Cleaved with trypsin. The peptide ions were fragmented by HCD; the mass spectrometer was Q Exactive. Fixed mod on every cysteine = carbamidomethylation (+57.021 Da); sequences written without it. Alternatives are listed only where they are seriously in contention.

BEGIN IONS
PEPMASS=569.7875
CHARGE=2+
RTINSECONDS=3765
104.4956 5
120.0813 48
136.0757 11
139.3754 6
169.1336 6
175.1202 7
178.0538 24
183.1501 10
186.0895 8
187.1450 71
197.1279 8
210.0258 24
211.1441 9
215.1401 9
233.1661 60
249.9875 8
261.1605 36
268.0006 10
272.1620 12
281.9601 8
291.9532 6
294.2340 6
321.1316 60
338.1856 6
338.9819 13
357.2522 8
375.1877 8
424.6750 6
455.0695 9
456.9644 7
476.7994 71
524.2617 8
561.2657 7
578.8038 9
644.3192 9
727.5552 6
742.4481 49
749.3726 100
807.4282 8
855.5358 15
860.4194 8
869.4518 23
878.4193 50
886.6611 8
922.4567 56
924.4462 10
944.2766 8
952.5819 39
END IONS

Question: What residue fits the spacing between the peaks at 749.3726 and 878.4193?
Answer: Delta = 129.0467; match: glutamate (E) (residue mass 129.0426).

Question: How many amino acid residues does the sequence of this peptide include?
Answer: It contains 8 residues.

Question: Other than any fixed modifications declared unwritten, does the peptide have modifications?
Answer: The answer is no.

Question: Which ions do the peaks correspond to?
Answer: y1 at 175.1202, y2 at 338.1856, y3 at 524.2617, y5 at 749.3726, y5 2+ at 375.1877, y6 at 878.4193, b2 at 261.1605, y6-H2O at 860.4194, a2 at 233.1661, parent-NH3 2+ at 561.2657, immonium F at 120.0813, immonium Y at 136.0757

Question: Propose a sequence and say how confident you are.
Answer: FLEPQWYR
Match confidence: high

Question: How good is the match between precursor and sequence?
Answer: The mass error is -0.2 ppm, as the calculated m/z is 569.7876.

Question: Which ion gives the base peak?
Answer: m/z 749.3726 is assigned as y5, that is, the last 5 residues (PQWYR), charge 1+.